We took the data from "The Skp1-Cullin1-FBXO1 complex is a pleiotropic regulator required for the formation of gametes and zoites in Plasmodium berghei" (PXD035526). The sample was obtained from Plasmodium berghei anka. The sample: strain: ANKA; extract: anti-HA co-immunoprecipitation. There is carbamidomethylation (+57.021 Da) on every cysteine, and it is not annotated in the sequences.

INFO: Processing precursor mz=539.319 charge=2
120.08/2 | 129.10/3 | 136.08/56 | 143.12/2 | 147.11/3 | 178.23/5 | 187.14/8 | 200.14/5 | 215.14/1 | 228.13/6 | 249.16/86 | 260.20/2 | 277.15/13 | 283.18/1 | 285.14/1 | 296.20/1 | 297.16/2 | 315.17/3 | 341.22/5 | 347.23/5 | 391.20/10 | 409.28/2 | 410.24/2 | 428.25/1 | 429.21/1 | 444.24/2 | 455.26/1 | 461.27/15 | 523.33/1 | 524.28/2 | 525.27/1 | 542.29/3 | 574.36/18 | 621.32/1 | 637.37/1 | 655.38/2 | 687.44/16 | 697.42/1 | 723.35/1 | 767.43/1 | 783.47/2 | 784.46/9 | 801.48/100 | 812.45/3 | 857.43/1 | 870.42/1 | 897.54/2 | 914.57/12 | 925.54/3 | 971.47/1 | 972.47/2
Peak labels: y1 at 147.11 | y4 at 461.27 | y5 at 574.36 | y6 at 687.44 | y7 at 801.48 | b2 at 277.15 | b3 at 391.20 | y1-H2O at 129.10 | y2-H2O at 200.14 | y4-NH3 at 444.24 | y7-NH3 at 784.46 | a2 at 249.16 | int(NI) at 228.13 | int(N(deam)KA) at 315.17 | int(NIL) at 341.22 | int(LN(deam)KA) at 428.25 | Y immonium at 136.08
Candidates, best first:
1) LYNILN(deam)KAK: good, 95%
Explained intensity: 82%; Stretches of unproven order: L1-Y2, N6-A8